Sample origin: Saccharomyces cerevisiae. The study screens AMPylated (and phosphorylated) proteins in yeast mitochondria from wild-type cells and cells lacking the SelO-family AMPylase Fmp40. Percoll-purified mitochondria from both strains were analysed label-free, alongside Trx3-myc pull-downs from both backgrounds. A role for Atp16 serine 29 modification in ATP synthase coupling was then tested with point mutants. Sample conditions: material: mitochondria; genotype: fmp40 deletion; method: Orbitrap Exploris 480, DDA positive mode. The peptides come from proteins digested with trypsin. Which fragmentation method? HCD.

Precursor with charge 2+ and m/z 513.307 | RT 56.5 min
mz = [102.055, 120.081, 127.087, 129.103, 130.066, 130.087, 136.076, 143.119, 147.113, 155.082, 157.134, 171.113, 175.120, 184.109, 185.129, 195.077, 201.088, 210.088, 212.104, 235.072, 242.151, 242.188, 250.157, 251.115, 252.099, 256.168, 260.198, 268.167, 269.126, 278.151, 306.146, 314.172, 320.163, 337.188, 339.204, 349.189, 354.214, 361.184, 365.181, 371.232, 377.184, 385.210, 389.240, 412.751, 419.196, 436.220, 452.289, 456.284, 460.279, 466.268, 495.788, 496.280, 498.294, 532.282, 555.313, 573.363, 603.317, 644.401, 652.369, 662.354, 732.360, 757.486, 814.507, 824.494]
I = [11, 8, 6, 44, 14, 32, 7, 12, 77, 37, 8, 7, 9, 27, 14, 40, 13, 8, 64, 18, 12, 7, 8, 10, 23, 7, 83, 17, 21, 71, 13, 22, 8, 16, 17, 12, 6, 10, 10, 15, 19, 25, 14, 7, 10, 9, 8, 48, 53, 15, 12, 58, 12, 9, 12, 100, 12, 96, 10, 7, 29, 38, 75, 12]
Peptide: NPGLAIAEIK
Probability correct: 0.99
Mods: none
Elemental formula: C46H80N12O14
Monoisotopic mass: 1024.5917 Da
Source protein: Succinate dehydrogenase [ubiquinone] iron-sulfur subunit, mitochondrial (SDH2, P21801)
Position in protein: 251-260
Organism: Saccharomyces cerevisiae
Measured neutral mass: 1024.599 Da
Cleavage: one end was not made by the enzyme
Residues whose order the peaks leave open: none
Fragment assignments: 102.055: E immonium; 127.087: int PG-CO; 129.103: y1-H2O; 130.087: y1-NH3; 143.119: int GL-CO; 147.113: y1; 155.082: int PG; 157.134: int LA-CO; 171.113: int GL; 184.109: a2; 185.129: int LA; 195.077: b2-NH3; 201.088: int AE; 212.104: b2; 242.151: int GLA; 242.188: y2-H2O; 251.115: b3-H2O; 252.099: b3-NH3; 256.168: int AIA; 260.198: y2; 268.167: int PGL; 269.126: b3; 314.172: int IAE; 339.204: int PGLA; 365.181: b4-NH3; 371.232: y3-H2O; 385.210: int AIAE; 389.240: y3; 436.220: b5-NH3; 452.289: int PGLAI; 456.284: y9^2+; 460.279: y4; 573.363: y5; 644.401: y6; 757.486: y7; 814.507: y8